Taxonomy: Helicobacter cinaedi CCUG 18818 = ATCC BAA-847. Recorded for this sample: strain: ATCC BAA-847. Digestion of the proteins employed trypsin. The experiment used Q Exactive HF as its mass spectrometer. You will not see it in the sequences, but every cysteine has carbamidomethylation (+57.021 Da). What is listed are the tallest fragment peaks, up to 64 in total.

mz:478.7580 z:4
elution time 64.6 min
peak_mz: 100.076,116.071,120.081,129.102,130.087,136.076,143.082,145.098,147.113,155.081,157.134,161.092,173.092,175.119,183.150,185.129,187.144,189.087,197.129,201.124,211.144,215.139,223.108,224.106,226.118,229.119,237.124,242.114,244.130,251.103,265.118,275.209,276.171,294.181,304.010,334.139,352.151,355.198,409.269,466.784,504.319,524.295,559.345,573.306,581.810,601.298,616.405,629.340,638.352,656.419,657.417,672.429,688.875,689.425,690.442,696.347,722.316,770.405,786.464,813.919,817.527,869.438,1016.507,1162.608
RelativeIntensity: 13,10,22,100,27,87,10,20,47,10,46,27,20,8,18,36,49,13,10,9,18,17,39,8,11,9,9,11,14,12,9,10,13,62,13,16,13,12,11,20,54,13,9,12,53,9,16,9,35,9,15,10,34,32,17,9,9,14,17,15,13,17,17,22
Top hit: IATSYTIN[+0.9840]DDKGKPIFK
Chance of being right: 0.99
Elemental formula: C87H138N20O28
Error: +2.1 ppm
Intensity explained: 79%
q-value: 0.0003
Source protein: Outer membrane protein (HCBAA847_1133, A0AAI8QH29)
Position in protein: 184-200
Measured neutral mass: 1911.003 Da
Peak assignments: 147.113 [y1]; 294.181 [y2]; 504.319 [y4]; 817.527 [y7]; 409.269 [y7++]; 466.784 [y8++]; 524.295 [y9++]; 1162.608 [y10]; 581.810 [y10++]; 638.352 [y11++]; 688.875 [y12++]; 770.405 [y13++]; 813.919 [y14++]; 185.129 [b2]; 129.102 [y1-H2O]; 130.087 [y1-NH3]; 276.171 [y2-H2O]; 629.340 [y11-H2O++]; 355.198 [b4-H2O]; 157.134 [a2]; 145.098 [int. AT-CO]; 155.081 [int. AT-H2O]; 161.092 [int. TS-CO]; 173.092 [int. AT]; 183.150 [int. PI-CO]; 187.144 [int. TI-CO]; 189.087 [int. TS]; 197.129 [int. TI-H2O]; 201.124 [int. IN[+0.9840]-CO]; 211.144 [int. PI]; 215.139 [int. TI]; 223.108 [int. SY-CO]; 229.119 [int. IN[+0.9840]]; 237.124 [int. YT-CO]; 244.130 [int. DK]; 251.103 [int. SY]; 265.118 [int. YT]; 334.139 [int. TSY-H2O]; 352.151 [int. TSY]; 120.081 [imm. F]; 136.076 [imm. Y]